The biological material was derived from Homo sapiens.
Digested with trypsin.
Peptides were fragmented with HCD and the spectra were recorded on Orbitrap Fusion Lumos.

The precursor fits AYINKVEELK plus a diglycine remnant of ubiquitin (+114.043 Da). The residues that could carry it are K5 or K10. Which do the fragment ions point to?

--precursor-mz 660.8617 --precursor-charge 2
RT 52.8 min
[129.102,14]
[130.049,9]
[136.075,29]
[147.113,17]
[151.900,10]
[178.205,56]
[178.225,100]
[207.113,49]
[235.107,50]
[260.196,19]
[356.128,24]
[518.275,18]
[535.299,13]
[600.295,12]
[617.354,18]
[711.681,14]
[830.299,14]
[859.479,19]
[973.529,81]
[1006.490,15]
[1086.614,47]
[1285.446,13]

Take y2 at 260.196, y4 at 518.275 and y5 at 617.354: this evidence fits K5 and not K10. The modification is on K5: AYINK[GG]VEELK.

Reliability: near certain, 99%
Explained peaks: {"y1": 147.113, "y2": 260.196, "y4": 518.275, "y5": 617.354, "y6": 859.479, "y7": 973.529, "y8": 1086.614, "b2": 235.107, "y1-18": 129.102, "y8-17(2+)": 535.299, "a2": 207.113, "internal K[GG]VEE": 600.295, "immonium Y": 136.075}